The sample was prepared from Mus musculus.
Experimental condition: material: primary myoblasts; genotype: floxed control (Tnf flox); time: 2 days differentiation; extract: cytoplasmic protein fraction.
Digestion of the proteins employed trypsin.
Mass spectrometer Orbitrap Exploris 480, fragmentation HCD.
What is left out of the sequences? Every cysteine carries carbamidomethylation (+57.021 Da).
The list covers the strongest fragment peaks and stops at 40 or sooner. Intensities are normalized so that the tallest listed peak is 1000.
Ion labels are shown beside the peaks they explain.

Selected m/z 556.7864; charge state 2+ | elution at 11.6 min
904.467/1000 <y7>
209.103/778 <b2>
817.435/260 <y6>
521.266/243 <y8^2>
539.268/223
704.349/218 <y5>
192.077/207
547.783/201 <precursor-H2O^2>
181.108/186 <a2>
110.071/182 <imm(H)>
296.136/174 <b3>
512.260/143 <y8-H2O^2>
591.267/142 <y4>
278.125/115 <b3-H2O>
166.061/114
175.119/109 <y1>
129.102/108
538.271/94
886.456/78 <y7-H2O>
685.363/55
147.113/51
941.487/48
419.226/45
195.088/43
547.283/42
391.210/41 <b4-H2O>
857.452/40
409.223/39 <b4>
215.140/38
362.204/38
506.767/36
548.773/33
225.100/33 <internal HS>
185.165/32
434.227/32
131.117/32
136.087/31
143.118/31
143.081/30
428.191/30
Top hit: AHSLLCQQR (confidence 99%)
Modifications: only the fixed ones
Formula: C45H77N17O14S
Theoretical neutral mass: 1111.5557 Da
Bond coverage: 6 of 8
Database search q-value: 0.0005
Measured neutral mass: 1111.558 Da